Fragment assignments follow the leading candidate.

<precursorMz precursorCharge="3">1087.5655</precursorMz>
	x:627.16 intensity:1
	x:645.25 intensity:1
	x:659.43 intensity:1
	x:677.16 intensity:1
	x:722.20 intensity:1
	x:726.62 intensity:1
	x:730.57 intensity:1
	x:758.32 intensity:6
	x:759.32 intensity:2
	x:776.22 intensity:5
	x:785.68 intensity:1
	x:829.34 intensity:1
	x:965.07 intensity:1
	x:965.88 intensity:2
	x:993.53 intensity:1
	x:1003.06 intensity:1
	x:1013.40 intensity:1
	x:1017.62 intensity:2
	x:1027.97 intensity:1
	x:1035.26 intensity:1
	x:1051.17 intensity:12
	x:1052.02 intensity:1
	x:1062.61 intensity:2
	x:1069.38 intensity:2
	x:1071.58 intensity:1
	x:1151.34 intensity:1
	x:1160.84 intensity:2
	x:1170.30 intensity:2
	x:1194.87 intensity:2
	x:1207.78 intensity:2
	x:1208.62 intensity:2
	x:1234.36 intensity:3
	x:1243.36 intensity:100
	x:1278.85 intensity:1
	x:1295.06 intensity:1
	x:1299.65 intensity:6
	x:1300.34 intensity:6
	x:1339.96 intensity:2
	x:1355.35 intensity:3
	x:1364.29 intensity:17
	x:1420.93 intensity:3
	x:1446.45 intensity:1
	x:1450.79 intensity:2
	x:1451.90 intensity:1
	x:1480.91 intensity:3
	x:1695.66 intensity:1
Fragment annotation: 1207.78 is y12, 1450.79 is y14 +SR, 1051.17 is y20++, 1194.87 is y23++ +SEA, 1243.36 is y24++ +P, 1299.65 is y25++ +L, 1364.29 is y26++ +E, 1420.93 is y27++ +I, 1160.84 is b11, 1234.36 is y24-H2O++, 1355.35 is y26-H2O++, 758.32 is b7-H2O, 759.32 is b7-H2O isotope, 1208.62 is y12 isotope, 1451.90 is y14 isotope
Hits: {"VGTYIELPSEAPPVIEDSRPPPGWPSSGVVK": 0.90}
PTMs: none
Theoretical neutral mass: 3259.6765 Da
Share of listed intensity explained: 76%
Bonds covered: 8 of 30
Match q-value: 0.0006
Measured neutral mass: 3259.675 Da
Order taken from the database: V1-Y4, S9-A11, P12-D17, S18-R19, P20-K31

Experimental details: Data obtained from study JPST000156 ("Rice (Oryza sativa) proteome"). The sample material stems from Oryza sativa. The sample: material: undifferentiated cultured cells; extract: tryptic digest. Enzyme: trypsin. The instrument in this experiment was LTQ Orbitrap. Expect fragment mass errors of up to 0.5 m/z.